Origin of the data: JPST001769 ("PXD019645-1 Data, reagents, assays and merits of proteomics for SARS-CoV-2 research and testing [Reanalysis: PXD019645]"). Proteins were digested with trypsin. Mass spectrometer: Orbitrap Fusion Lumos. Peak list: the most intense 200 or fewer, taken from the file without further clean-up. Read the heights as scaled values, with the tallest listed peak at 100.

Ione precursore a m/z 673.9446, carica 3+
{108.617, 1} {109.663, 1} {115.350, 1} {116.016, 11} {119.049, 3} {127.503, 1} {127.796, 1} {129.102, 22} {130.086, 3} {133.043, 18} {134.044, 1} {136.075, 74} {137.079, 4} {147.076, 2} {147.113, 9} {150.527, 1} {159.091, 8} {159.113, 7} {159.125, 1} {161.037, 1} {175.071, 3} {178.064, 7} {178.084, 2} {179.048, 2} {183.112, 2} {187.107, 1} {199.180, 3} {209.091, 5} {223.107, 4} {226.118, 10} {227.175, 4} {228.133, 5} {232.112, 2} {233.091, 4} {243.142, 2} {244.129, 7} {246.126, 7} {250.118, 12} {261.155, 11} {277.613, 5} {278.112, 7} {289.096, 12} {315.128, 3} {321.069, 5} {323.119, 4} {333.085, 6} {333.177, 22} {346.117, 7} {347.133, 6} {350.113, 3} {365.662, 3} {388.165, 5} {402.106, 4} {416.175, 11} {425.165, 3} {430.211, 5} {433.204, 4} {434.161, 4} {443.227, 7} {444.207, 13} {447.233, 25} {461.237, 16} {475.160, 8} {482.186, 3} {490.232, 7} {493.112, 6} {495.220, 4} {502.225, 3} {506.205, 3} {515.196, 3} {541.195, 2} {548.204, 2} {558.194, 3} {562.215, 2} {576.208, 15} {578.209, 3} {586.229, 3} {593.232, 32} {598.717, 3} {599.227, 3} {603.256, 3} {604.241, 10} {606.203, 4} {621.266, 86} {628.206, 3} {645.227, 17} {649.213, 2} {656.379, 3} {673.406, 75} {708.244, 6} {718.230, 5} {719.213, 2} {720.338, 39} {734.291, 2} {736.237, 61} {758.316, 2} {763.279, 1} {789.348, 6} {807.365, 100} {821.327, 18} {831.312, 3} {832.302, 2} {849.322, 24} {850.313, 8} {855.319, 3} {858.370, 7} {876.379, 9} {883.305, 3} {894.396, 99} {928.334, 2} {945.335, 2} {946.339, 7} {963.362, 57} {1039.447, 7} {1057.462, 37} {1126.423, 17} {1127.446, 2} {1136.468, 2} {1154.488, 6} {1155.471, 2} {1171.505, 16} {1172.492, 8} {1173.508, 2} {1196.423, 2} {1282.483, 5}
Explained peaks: 129.102 is y1-H2O | 130.086 is y1-NH3 | 133.043 is imm. C(cam) | 134.044 is imm. C(cam) isotope | 136.075 is imm. Y | 137.079 is imm. Y isotope | 147.076 is int. SS-CO | 147.113 is y1 | 159.113 is int. SV-CO | 175.071 is int. SS | 187.107 is int. SV | 226.118 is b2-H2O | 228.133 is int. IN | 244.129 is b2 | 250.118 is int. NY-CO | 278.112 is int. NY | 289.096 is int. C[Carbamidomethyl]Q | 315.128 is int. QGE | 321.069 is int. C[Carbamidomethyl]C[Carbamidomethyl] | 333.085 is int. GDC[Carbamidomethyl] | 333.177 is y3 | 346.117 is int. C[Carbamidomethyl]QG | 388.165 is int. C[Carbamidomethyl]IN | 416.175 is b4 | 425.165 is b7²⁺ | 443.227 is y4-H2O | 444.207 is y4-NH3 | 461.237 is y4 | 475.160 is int. C[Carbamidomethyl]QGE | 482.186 is b8²⁺ | 558.194 is b5-H2O | 576.208 is b5 | 598.717 is b10-NH3²⁺ | 603.256 is y5-H2O | 604.241 is y5-NH3 | 621.266 is y5 | 708.244 is a6 | 718.230 is b6-H2O | 719.213 is b6-NH3 | 720.338 is y6 | 736.237 is b6 | 789.348 is y7-H2O | 807.365 is y7 | 821.327 is a7 | 831.312 is b7-H2O | 832.302 is b7-NH3 | 849.322 is b7 | 876.379 is y8-H2O | 894.396 is y8 | 946.339 is b8-NH3 | 963.362 is b8 | 1039.447 is y9-H2O | 1057.462 is y9 | 1126.423 is b9 | 1171.505 is y10 | 1196.423 is b10-NH3 | 1282.483 is b11-H2O
Best candidate: DKGDC[Carbamidomethyl]C[Carbamidomethyl]INYSSVC[Carbamidomethyl]QGEK
Match confidence: 0.99
Chemical formula: C79H126N24O32S3
Monoisotopic mass: 2018.8132 Da
Matched intensity: 72%
Neutral mass: 2018.812 Da
Order not fixed by the main ion series: D1-K2, G3-D4, G15-E16